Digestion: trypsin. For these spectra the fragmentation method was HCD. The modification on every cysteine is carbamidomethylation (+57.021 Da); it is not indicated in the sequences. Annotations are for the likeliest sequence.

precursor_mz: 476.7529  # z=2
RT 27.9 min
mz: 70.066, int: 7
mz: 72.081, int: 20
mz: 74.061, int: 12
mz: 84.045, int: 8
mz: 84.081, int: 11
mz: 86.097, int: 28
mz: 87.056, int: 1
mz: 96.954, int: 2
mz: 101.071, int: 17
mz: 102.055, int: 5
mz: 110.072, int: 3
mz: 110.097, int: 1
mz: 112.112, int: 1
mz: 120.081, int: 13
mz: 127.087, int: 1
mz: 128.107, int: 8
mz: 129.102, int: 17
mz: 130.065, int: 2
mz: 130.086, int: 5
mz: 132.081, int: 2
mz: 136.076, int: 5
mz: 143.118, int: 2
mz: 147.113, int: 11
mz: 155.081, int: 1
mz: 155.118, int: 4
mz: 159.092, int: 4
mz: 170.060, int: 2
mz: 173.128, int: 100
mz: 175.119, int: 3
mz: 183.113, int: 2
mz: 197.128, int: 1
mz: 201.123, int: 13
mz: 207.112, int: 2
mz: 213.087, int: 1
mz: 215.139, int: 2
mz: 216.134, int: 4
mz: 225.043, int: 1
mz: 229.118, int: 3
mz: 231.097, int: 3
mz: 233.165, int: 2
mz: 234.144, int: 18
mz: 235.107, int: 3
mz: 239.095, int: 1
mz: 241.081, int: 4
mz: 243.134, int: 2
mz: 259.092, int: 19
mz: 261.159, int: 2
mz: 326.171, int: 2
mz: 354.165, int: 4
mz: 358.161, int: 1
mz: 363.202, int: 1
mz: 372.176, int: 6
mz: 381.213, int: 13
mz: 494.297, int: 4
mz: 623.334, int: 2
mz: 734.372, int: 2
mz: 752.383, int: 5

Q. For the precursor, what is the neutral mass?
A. 951.491 Da, calculated as (m/z − 1.00728) × 2.

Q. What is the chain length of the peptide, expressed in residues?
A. 8 amino acid residues.

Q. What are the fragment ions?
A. 147.113 [y1 +K]; 234.144 [y2 +S]; 381.213 [y3 +F]; 494.297 [y4 +I]; 623.334 [y5 +E]; 752.383 [y6 +E]; 201.123 [b2 +TV]; 129.102 [y1-H2O]; 130.086 [y1-NH3]; 216.134 [y2-H2O]; 363.202 [y3-H2O]; 734.372 [y6-H2O]; 183.113 [b2-H2O]; 74.061 [a1]; 173.128 [a2]; 207.112 [int. FS-CO]; 215.139 [int. EI-CO]; 229.118 [int. VE]; 231.097 [int. EE-CO]; 233.165 [int. IF-CO]; 235.107 [int. FS]; 241.081 [int. EE-H2O]; 243.134 [int. EI]; 259.092 [int. EE]; 261.159 [int. IF]; 354.165 [int. EEI-H2O]; 358.161 [int. VEE]; 372.176 [int. EEI]; 72.081 [imm. V]; 84.045 [imm. E-H2O]; 84.081 [imm. K-NH3]; 86.097 [imm. L/I]; 102.055 [imm. E]; 120.081 [imm. F]

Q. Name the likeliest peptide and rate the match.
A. TVEEIFSK (prob. 0.99)